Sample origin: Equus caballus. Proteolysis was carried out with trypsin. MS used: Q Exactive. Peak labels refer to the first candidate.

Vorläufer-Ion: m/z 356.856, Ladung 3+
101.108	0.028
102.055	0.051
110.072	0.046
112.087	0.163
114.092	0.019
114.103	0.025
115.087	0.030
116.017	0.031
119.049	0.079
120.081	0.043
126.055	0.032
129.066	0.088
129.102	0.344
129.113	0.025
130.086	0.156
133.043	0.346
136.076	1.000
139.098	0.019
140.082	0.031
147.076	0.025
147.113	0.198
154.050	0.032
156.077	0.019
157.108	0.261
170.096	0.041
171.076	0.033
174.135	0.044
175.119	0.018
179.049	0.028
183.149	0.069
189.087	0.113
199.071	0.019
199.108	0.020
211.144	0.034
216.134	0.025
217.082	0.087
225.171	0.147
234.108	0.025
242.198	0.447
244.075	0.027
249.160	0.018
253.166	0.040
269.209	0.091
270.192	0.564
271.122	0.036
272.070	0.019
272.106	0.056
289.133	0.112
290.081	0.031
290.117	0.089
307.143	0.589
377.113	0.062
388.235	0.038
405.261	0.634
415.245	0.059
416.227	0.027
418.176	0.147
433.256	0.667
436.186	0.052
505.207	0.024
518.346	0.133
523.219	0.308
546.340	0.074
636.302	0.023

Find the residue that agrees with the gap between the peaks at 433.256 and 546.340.
Taking the difference yields 113.084, in agreement with leucine or isoleucine (L/I), residue mass 113.084.

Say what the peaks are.
101.108 = imm(K) | 102.055 = imm(E) | 112.087 = imm(R-17) | 129.102 = y1-18 | 129.113 = a1 | 130.086 = y1-17 | 133.043 = imm(C(cam)) | 136.076 = imm(Y) | 147.113 = y1 | 189.087 = int SE-28 | 199.071 = int SE-18 | 217.082 = int SE | 242.198 = a2 | 253.166 = b2-17 | 270.192 = b2 | 272.070 = int EC(+57.02)-18 | 289.133 = y2-18 | 290.081 = int EC(+57.02) | 290.117 = y2-17 | 307.143 = y2 | 377.113 = int SEC(+57.02) | 405.261 = a3 | 415.245 = b3-18 | 416.227 = b3-17 | 418.176 = y3-18 | 433.256 = b3 | 436.186 = y3 | 505.207 = y4-18 | 518.346 = a4 | 523.219 = y4 | 546.340 = b4 | 636.302 = y5

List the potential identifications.
1. RIYLSEC(+57.02)K	very high